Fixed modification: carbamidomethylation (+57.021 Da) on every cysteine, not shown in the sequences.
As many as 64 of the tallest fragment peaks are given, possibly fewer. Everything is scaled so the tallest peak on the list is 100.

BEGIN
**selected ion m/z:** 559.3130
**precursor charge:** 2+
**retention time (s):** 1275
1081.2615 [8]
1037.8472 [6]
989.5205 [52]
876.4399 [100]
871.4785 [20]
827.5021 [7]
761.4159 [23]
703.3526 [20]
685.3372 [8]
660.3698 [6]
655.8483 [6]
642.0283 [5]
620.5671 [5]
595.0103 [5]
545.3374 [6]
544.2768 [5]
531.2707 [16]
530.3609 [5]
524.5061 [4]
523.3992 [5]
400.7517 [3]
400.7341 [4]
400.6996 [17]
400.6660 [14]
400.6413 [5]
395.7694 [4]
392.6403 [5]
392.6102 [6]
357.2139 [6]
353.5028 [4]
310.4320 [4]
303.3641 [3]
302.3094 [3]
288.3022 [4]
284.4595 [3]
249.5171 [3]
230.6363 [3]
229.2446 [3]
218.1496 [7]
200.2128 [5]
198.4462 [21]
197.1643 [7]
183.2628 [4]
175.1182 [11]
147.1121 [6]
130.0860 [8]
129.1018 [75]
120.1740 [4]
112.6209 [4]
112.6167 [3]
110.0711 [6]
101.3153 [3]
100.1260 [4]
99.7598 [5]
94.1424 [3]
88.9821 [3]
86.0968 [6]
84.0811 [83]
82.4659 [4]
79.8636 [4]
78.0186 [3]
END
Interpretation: KIDTDEIKR
Match confidence: confident
Modifications: none; Molecular formula: C47H84N14O17; Monoisotopic mass: 1116.6139 Da; Mass error: -2.2 ppm; Share of listed intensity explained: 43%; Backbone bonds with an ion: 6 of 8; Protein match: Methionine--tRNA ligase, cytoplasmic (A0A3Q0KET6); Protein positions: 599-607; Organism: Schistosoma mansoni
Assignments:
84.0811	immonium K-NH3
86.0968	immonium L/I
175.1182	y(1)
357.2139	b(3)
545.3374	y(4)
660.3698	y(5)
761.4159	y(6)
876.4399	y(7)
989.5205	y(8)

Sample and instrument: The sample under study is from Schistosoma mansoni. The sample: material: esophageal fragment of adult worm; time: adult, 45 days after mouse infection. The digest was prepared with trypsin. The peptides were measured on Q Exactive HF.